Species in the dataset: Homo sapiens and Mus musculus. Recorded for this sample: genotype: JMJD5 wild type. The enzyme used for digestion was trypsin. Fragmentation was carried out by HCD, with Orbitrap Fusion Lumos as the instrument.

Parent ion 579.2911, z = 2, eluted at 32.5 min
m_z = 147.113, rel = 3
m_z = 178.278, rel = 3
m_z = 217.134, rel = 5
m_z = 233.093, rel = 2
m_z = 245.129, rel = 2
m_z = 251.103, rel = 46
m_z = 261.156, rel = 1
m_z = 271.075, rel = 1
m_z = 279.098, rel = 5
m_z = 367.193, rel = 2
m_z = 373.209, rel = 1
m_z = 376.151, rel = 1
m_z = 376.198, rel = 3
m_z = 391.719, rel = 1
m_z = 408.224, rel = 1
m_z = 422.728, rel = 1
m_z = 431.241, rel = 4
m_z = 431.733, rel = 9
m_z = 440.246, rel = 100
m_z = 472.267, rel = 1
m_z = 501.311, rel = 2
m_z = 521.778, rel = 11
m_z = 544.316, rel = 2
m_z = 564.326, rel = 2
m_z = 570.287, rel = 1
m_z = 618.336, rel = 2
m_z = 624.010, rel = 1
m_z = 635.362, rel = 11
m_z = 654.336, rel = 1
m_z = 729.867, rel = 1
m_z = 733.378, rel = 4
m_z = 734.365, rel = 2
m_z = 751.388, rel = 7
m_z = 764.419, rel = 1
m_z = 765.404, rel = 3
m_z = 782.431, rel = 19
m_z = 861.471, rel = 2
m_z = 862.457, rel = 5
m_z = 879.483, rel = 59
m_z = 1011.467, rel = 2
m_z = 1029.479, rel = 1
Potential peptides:
1. DYPFARFNK (almost certain, 99%)
Modifications: none
Error: +1.0 ppm
Matched intensity: 89%
Residues whose order the peaks leave open: none
Fragment annotation: y7++ (440.246), y7 (879.483), a2 (251.103), y6 (782.431), y5 (635.362), y8++ (521.778), y7-NH3++ (431.733), PF-CO internal (217.134), b2 (279.098), y7-NH3 (862.457), PFARFN internal (733.378), y6-NH3 (765.404), y1 (147.113), b8 (1011.467), PF internal (245.129), y5-NH3 (618.336), y4 (564.326), parent-H2O++ (570.287), b3 (376.151), PFAR internal (472.267), y6++ (391.719), y2 (261.156), y3 (408.224)